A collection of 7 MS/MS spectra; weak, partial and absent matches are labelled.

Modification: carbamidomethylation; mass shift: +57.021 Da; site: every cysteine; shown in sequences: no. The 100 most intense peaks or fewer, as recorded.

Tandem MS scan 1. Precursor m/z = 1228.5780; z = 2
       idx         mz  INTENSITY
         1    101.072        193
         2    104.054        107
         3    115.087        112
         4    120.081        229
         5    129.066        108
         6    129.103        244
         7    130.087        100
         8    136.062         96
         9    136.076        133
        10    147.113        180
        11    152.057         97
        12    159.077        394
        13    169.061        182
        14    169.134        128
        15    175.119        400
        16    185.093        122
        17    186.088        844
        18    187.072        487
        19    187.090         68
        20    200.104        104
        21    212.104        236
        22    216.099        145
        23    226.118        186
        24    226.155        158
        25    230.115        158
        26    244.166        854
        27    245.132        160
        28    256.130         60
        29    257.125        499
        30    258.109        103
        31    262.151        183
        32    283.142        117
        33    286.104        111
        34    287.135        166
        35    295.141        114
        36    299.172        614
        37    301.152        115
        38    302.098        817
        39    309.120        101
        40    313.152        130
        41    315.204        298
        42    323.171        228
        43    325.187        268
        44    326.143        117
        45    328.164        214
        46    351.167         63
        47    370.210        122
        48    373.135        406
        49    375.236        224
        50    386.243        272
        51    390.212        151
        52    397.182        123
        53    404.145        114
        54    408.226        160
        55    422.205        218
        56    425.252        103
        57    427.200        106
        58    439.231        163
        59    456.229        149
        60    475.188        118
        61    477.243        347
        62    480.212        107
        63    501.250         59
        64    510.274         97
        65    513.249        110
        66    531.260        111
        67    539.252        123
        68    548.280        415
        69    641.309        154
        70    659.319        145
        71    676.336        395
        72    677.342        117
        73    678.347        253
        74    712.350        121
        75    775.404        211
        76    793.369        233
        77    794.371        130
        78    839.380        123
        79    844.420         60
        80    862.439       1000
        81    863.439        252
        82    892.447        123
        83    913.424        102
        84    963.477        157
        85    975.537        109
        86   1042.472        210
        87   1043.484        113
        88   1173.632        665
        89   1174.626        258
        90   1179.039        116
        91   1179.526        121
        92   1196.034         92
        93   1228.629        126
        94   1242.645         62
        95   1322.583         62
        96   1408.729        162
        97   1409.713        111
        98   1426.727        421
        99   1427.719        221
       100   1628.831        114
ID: GQLMASAATTPSS[Phospho]PTISVQASTNR
Estimated confidence: favoured
Alternatives: GQLMASAATT[Phospho]PSSPTISVQASTNR (outside chance)
Taxon: Neurospora crassa
Peak assignments (top candidate): 101.072 [imm Q]; 104.054 [imm M]; 169.061 [b2-NH3]; 175.119 [y1]; 186.088 [b2]; 187.090 [b2 isotope]; 212.104 [int(ASA-H2O)]; 230.115 [int(ASA)]; 287.135 [int(QAS)]; 299.172 [b3]; 301.152 [int(ASAA)]; 390.212 [y3]; 477.243 [y4]; 501.250 [b5]; 548.280 [y5]; 641.309 [b7-H2O]; 659.319 [b7]; 676.336 [y6]; 677.342 [y6 isotope]; 712.350 [b8-H2O]; 775.404 [y7]; 844.420 [y8-H2O]; 862.439 [y8]; 863.439 [y8 isotope]; 1173.632 [y11]; 1174.626 [y11 isotope]; 1242.645 [y12-H3PO4]; 1426.727 [y14-H3PO4]; 1427.719 [y14-H3PO4 isotope]; 1628.831 [y16-H3PO4]

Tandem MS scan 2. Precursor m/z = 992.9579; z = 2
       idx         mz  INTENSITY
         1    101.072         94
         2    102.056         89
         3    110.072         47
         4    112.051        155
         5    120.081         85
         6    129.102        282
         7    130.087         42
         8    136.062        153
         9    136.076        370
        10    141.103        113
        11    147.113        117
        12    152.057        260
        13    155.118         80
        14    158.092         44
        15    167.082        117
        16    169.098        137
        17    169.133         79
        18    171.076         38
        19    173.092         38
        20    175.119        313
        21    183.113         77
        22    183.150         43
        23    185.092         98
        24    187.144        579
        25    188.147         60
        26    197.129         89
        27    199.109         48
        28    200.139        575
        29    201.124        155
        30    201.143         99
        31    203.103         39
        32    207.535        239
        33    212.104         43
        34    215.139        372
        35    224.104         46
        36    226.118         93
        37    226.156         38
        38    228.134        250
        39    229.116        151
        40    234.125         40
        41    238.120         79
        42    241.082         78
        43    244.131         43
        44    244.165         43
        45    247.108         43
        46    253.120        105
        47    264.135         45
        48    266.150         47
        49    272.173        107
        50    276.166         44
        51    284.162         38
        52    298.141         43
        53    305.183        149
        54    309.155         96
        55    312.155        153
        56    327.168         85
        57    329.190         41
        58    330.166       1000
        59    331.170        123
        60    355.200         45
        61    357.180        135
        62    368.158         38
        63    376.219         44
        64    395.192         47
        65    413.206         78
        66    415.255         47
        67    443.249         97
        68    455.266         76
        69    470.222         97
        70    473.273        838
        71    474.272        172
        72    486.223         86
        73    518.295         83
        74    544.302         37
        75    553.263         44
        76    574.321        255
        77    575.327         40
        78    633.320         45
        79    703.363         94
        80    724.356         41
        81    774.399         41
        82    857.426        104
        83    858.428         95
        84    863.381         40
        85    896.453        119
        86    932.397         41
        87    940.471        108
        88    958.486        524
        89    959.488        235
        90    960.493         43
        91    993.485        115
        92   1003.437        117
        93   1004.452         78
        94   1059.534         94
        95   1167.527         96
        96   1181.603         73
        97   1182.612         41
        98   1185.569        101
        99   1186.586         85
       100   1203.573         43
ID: TIDLTS[Phospho]AGSTPSAETPAGTK
Estimated confidence: probable
Calculated mass: 1983.9038 Da; Taxon: Neurospora crassa; Order not fixed by the main ion series: T1-I2, S6-S9, P11-S12, G18-T19
Peak assignments: 102.056 [imm E]; 129.102 [y1-H2O]; 130.087 [y1-NH3]; 141.103 [int(PA-CO)]; 147.113 [y1]; 167.082 [int(PS-H2O)]; 169.098 [int(PA)]; 185.092 [int(PS)]; 187.144 [a2]; 188.147 [a2 isotope]; 197.129 [b2-H2O]; 199.109 [int(TP)]; 215.139 [b2]; 226.118 [int(PAG)]; 305.183 [y3]; 312.155 [b3-H2O]; 327.168 [int(TPAG)]; 330.166 [b3]; 331.170 [b3 isotope]; 357.180 [int(TPSA)]; 376.219 [y4]; 415.255 [a4]; 443.249 [b4]; 455.266 [y5-H2O]; 473.273 [y5]; 474.272 [y5 isotope]; 486.223 [int(PSAET)]; 544.302 [b5]; 574.321 [y6]; 575.327 [y6 isotope]; 703.363 [y7]; 774.399 [y8]; 940.471 [y10-H2O]; 958.486 [y10]; 959.488 [y10 isotope]; 960.493 [y10 2nd isotope]; 1059.534 [y11]; 1185.569 [y13-H2O]

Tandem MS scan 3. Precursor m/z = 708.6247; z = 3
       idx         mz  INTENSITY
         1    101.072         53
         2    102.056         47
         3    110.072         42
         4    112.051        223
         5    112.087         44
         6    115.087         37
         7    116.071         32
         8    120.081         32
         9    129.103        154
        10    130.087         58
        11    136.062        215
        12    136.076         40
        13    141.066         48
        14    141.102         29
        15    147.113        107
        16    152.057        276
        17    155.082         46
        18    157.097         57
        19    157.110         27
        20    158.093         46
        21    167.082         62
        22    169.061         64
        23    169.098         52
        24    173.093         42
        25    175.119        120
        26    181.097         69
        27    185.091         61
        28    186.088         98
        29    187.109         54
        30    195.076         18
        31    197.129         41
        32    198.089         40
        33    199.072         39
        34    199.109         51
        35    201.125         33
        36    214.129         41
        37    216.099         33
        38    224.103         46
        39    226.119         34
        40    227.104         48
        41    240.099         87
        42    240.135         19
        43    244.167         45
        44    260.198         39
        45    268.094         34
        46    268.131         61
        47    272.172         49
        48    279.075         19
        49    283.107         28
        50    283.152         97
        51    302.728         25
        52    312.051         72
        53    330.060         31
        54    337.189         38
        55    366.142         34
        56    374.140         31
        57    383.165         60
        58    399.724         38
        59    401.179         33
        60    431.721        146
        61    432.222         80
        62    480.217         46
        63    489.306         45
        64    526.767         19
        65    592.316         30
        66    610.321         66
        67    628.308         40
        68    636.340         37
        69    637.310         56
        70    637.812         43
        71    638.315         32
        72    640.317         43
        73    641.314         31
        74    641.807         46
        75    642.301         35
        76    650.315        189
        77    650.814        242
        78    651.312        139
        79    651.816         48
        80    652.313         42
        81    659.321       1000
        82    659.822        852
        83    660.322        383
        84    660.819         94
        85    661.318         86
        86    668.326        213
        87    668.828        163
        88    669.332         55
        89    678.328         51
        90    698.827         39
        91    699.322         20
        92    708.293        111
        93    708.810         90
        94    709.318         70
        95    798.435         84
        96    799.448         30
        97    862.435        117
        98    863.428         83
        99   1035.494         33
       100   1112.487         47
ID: ANNTIT[Phospho]PSSS[Phospho]EPEM[Oxidation]TQIK
Estimated confidence: outside chance
Alternatives: ANNTIT[Phospho]PSS[Phospho]SEPEM[Oxidation]TQIK (outside chance); ANNTIT[Phospho]PS[Phospho]SSEPEM[Oxidation]TQIK (outside chance)
Peak assignments (top candidate): 101.072 [imm Q]; 102.056 [imm E]; 129.103 [y1-H2O]; 130.087 [y1-NH3]; 147.113 [y1]; 158.093 [a2]; 169.061 [b2-NH3]; 186.088 [b2]; 260.198 [y2]; 283.107 [b3-NH3]; 383.165 [b4-H2O]; 399.724 [y7-CH4SO++]; 401.179 [b4]; 431.721 [y7++]; 432.222 [y7++ isotope]; 489.306 [y4]; 636.340 [y5]; 798.435 [y7-CH4SO]; 862.435 [y7]

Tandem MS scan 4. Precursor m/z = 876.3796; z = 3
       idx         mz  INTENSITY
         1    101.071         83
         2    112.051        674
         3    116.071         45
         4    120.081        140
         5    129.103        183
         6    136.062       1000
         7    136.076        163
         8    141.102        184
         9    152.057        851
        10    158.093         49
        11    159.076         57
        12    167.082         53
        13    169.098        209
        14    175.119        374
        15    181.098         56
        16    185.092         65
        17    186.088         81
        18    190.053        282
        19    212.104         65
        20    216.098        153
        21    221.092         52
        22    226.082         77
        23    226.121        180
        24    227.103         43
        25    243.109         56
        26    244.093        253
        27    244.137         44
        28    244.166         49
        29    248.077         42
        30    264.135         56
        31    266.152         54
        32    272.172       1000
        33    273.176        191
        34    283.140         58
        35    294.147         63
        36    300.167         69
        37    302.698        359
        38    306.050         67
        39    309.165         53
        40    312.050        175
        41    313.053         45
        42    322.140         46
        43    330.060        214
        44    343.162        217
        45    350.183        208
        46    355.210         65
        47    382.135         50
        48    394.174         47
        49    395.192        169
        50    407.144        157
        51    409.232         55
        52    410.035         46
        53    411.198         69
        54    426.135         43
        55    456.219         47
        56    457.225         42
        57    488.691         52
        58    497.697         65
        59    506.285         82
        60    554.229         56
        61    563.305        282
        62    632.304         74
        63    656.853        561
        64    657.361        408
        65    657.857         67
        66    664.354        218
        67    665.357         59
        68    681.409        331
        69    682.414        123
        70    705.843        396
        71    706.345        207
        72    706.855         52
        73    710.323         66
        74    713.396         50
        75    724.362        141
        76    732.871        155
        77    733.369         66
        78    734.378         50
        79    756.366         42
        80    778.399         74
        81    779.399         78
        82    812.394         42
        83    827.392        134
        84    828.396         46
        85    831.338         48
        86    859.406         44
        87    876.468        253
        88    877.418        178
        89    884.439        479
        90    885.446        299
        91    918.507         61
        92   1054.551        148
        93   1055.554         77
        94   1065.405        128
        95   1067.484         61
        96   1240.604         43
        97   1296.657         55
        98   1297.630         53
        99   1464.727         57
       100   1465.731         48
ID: S[Phospho]RT[Phospho]PM[Oxidation]TGQGAPAGGQGIGYTGPPHR
Estimated confidence: probable
Alternatives: SRT[Phospho]PM[Oxidation]T[Phospho]GQGAPAGGQGIGYTGPPHR (outside chance)
Calculated mass: 2626.1149 Da; Taxon: Neurospora crassa; Order not fixed by the main ion series: S1-A10, P11-A12, G13-Q15, G16-I17, G18-Y19, P23-H24
Peak assignments (top candidate): 101.071 [imm Q]; 136.076 [imm Y]; 158.093 [y1-NH3]; 175.119 [y1]; 407.144 [b3-H3PO4]; 409.232 [y3]; 497.697 [b9-H3PO4++]; 506.285 [y4]; 563.305 [y5]; 664.354 [y6]; 665.357 [y6 isotope]; 724.362 [y15-NH3++]; 732.871 [y15++]; 733.369 [y15++ isotope]; 884.439 [y8]; 885.446 [y8 isotope]; 1054.551 [y10]; 1055.554 [y10 isotope]; 1296.657 [y13]; 1464.727 [y15]; 1465.731 [y15 isotope]

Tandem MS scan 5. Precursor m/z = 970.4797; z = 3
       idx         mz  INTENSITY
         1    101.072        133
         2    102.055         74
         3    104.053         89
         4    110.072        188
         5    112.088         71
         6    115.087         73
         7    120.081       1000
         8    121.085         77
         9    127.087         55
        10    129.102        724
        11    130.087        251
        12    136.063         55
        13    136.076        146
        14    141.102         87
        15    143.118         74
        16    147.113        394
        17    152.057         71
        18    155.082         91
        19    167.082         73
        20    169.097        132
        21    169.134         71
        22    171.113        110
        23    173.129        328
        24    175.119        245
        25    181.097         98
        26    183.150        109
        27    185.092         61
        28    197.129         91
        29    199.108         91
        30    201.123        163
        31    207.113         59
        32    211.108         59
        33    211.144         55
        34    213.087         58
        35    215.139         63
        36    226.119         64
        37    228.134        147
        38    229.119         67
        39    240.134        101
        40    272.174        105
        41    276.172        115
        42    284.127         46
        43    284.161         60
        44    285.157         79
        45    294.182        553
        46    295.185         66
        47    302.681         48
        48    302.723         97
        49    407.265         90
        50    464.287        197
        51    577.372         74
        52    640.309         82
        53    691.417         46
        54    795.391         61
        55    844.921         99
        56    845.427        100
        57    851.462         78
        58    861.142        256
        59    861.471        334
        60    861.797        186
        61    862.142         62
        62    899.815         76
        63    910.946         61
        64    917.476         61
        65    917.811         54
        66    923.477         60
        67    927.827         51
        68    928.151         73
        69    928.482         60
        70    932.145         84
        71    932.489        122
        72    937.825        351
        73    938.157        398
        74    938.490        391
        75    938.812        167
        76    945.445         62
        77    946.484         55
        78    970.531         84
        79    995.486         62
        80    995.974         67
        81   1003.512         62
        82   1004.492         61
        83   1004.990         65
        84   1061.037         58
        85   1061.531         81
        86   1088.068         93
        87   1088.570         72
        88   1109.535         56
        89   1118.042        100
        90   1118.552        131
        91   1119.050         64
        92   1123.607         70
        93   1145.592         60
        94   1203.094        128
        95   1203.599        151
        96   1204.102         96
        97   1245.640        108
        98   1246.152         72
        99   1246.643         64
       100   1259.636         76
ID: DDGPVRPS[Phospho]SRGPTTPSVMSTLNLGLFK
Estimated confidence: outside chance
Alternatives: DDGPVRPSS[Phospho]RGPTTPSVMSTLNLGLFK (outside chance); DDGPVRPSSRGPTT[Phospho]PSVMSTLNLGLFK (outside chance); DDGPVRPSSRGPTTPS[Phospho]VMSTLNLGLFK (outside chance)
Taxon: Neurospora crassa
Peak assignments (top candidate): 104.053 [imm M]; 112.088 [imm R-NH3]; 120.081 [imm F]; 121.085 [imm F isotope]; 129.102 [y1-H2O]; 130.087 [y1-NH3]; 147.113 [y1]; 276.172 [y2-H2O]; 284.161 [int(PSV)]; 285.157 [int(NLG)]; 294.182 [y2]; 295.185 [y2 isotope]; 407.265 [y3]; 464.287 [y4]; 577.372 [y5]; 640.309 [b6]; 691.417 [y6]; 795.391 [b16-H3PO4++]; 844.921 [b17-H3PO4++]; 845.427 [b17-H3PO4++ isotope]; 937.825 [p-H3PO4+++]; 938.157 [p-H3PO4+++ isotope]; 938.490 [p-H3PO4+++ 2nd isotope]; 1004.492 [b20-H3PO4++]; 1004.990 [b20-H3PO4++ isotope]; 1061.037 [b21-H3PO4++]; 1061.531 [b21-H3PO4++ isotope]; 1118.042 [b22-H3PO4++]; 1118.552 [b22-H3PO4++ isotope]; 1119.050 [b22-H3PO4++ 2nd isotope]; 1123.607 [y10]; 1203.094 [b24-H3PO4++]; 1203.599 [b24-H3PO4++ isotope]; 1204.102 [b24-H3PO4++ 2nd isotope]; 1259.636 [b25-H3PO4++]

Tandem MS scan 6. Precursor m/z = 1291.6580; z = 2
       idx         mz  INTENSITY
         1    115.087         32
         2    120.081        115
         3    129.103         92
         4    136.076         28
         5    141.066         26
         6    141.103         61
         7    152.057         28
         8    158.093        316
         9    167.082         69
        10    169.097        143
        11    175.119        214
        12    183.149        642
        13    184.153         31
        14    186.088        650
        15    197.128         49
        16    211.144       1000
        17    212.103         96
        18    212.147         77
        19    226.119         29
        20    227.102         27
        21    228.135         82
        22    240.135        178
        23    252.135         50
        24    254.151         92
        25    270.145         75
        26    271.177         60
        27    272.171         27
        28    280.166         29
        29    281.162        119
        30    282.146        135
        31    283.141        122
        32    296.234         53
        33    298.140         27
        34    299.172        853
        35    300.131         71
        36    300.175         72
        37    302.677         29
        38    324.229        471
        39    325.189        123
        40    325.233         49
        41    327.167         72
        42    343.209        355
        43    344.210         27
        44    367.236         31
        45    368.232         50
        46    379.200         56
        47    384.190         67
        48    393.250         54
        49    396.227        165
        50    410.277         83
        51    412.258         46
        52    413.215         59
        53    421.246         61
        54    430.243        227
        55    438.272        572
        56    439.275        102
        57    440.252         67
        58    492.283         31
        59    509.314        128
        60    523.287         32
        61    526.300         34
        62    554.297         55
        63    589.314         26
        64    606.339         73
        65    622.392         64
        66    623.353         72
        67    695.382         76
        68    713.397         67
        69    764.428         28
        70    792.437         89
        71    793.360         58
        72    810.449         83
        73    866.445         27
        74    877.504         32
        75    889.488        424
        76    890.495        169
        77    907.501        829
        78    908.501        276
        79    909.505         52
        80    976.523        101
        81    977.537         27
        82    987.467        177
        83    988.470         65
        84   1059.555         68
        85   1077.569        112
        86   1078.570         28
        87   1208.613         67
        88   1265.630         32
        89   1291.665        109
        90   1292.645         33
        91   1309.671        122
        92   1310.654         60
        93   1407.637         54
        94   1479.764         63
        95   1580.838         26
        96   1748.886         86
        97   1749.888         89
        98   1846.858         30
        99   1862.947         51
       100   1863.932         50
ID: NAIPIINPATGITMTS[Phospho]PPPSVSPAR
Estimated confidence: probable
Alternatives: NAIPIINPATGITMTSPPPS[Phospho]VSPAR (outside chance)
Calculated mass: 2581.2975 Da; Taxon: Neurospora crassa; Order not fixed by the main ion series: N1-A2, N7-I12, T13-S16, P19-V21, P23-A24
Peak assignments (top candidate): 141.103 [int(PA-CO)]; 158.093 [a2]; 169.097 [int(PA)]; 175.119 [y1]; 183.149 [int(IP-CO)]; 184.153 [int(IP-CO) isotope]; 186.088 [b2]; 211.144 [int(IP)]; 212.103 [int(NP)]; 212.147 [int(IP) isotope]; 228.135 [int(IN)]; 252.135 [int(PAT-H2O)]; 270.145 [int(PAT)]; 271.177 [a3]; 281.162 [b3-H2O]; 282.146 [b3-NH3]; 283.141 [int(NPA)]; 299.172 [b3]; 300.175 [b3 isotope]; 324.229 [int(IPI)]; 325.189 [int(INP)]; 325.233 [int(IPI) isotope]; 327.167 [int(PATG)]; 343.209 [y3]; 344.210 [y3 isotope]; 368.232 [a4]; 379.200 [b4-NH3]; 384.190 [int(NPAT)]; 396.227 [b4]; 413.215 [y4-NH3]; 430.243 [y4]; 438.272 [int(PIIN)]; 439.275 [int(PIIN) isotope]; 440.252 [int(PATGI)]; 492.283 [b5-NH3]; 509.314 [b5]; 622.392 [b6]; 695.382 [y7-H2O]; 713.397 [y7]; 792.437 [y8-H2O]; 810.449 [y8]; 889.488 [y9-H2O]; 890.495 [y9-H2O isotope]; 907.501 [y9]; 908.501 [y9 isotope]; 909.505 [y9 2nd isotope]; 976.523 [y10-H3PO4]; 1077.569 [y11-H3PO4]; 1078.570 [y11-H3PO4 isotope]; 1208.613 [y12-H3PO4]; 1291.665 [p++]; 1309.671 [y13-H3PO4]; 1407.637 [y13]; 1479.764 [y15-H3PO4]; 1748.886 [y18-H3PO4]; 1749.888 [y18-H3PO4 isotope]; 1862.947 [y19-H3PO4]

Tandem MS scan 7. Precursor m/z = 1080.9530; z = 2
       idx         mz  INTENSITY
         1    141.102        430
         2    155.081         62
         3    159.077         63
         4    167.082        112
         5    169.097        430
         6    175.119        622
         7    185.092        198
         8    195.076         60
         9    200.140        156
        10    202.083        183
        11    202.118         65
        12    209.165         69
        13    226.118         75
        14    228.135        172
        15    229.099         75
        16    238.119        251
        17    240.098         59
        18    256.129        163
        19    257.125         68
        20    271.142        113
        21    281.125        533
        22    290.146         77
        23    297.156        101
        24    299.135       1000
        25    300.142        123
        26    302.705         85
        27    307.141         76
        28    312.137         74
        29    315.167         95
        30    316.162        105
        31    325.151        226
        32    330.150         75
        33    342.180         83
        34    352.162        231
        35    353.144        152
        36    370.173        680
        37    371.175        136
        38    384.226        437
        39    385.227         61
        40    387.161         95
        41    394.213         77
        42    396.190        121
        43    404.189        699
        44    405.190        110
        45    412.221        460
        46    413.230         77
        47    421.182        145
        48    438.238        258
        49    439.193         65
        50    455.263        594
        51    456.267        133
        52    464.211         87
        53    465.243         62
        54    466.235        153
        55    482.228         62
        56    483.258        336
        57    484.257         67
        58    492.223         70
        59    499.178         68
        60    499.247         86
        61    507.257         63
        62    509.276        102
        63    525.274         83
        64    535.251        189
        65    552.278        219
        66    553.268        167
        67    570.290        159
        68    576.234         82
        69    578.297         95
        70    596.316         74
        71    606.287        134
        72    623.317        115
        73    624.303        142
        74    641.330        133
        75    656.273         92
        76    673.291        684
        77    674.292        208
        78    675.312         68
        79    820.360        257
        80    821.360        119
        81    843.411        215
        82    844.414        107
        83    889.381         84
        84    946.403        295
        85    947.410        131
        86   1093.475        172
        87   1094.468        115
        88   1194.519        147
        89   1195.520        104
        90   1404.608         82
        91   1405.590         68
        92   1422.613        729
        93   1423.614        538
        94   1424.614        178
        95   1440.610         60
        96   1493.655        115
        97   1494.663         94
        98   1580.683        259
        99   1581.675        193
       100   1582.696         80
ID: APSNISAPMTFGS[Phospho]FPGDNDR
Estimated confidence: secure
Calculated mass: 2159.8983 Da; Taxon: Neurospora crassa; Order not fixed by the main ion series: A1-P2, P8-S13, G16-D17
Peak assignments: 141.102 [a2]; 155.081 [int(PG)]; 159.077 [int(SA)]; 167.082 [int(PS-H2O)]; 169.097 [b2]; 175.119 [y1]; 185.092 [int(PS)]; 202.083 [int(SN)]; 228.135 [a3]; 229.099 [int(PM)]; 238.119 [b3-H2O]; 256.129 [b3]; 281.125 [int(PSN-H2O)]; 290.146 [y2]; 297.156 [int(SNI-H2O)]; 299.135 [int(PSN)]; 312.137 [int(PMT-H2O)]; 315.167 [int(SNI)]; 330.150 [int(PMT)]; 342.180 [a4]; 352.162 [b4-H2O]; 353.144 [b4-NH3]; 370.173 [b4]; 371.175 [b4 isotope]; 387.161 [y3-NH3]; 404.189 [y3]; 405.190 [y3 isotope]; 412.221 [int(PSNI)]; 455.263 [a5]; 456.267 [a5 isotope]; 465.243 [b5-H2O]; 466.235 [b5-NH3]; 483.258 [b5]; 484.257 [b5 isotope]; 499.178 [int(PGDND)]; 552.278 [b6-H2O]; 553.268 [b6-NH3]; 570.290 [b6]; 576.234 [y5]; 623.317 [b7-H2O]; 624.303 [b7-NH3]; 641.330 [b7]; 673.291 [y6]; 674.292 [y6 isotope]; 820.360 [y7]; 821.360 [y7 isotope]; 889.381 [y8-H3PO4]; 946.403 [y9-H3PO4]; 947.410 [y9-H3PO4 isotope]; 1093.475 [y10-H3PO4]; 1194.519 [y11-H3PO4]; 1195.520 [y11-H3PO4 isotope]; 1422.613 [y13-H3PO4]; 1423.614 [y13-H3PO4 isotope]; 1424.614 [y13-H3PO4 2nd isotope]; 1493.655 [y14-H3PO4]; 1494.663 [y14-H3PO4 isotope]; 1580.683 [y15-H3PO4]; 1581.675 [y15-H3PO4 isotope]

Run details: organism=Neurospora crassa. Proteins were cut into peptides with trypsin. MS instrument: Q Exactive.